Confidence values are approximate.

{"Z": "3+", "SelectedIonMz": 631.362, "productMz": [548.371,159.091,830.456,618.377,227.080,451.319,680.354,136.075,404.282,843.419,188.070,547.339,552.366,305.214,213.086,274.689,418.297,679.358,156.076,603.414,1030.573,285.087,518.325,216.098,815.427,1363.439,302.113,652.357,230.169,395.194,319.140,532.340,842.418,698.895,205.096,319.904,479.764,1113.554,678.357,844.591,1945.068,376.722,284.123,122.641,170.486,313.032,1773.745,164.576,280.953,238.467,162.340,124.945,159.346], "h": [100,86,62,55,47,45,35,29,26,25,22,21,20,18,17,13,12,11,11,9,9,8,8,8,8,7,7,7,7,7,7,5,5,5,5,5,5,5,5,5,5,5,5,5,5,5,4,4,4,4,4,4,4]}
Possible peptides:
#1 [TMTpro]-LEAPDLSQWPK[TMTpro] 99%
Chemical formula: C75[13C]14H140N16[15N]4O24; Theoretical neutral mass: 1891.0700 Da; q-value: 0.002
What each peak is: 159.091 [Imm-W]; 213.086 [int PD]; 216.098 [int SQ]; 274.689 [y2²⁺]; 284.123 [int APD]; 305.214 [tag ion]; 418.297 [b1]; 451.319 [y1]; 547.339 [b2]; 548.371 [y2]; 618.377 [b3]; 830.456 [b5]; 1030.573 [b7]

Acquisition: The proteins were cleaved with trypsin. Data acquired on Orbitrap Exploris 480. These are deconvoluted peaks, so an ion of higher charge, the precursor included, can appear at its 1+ m/z.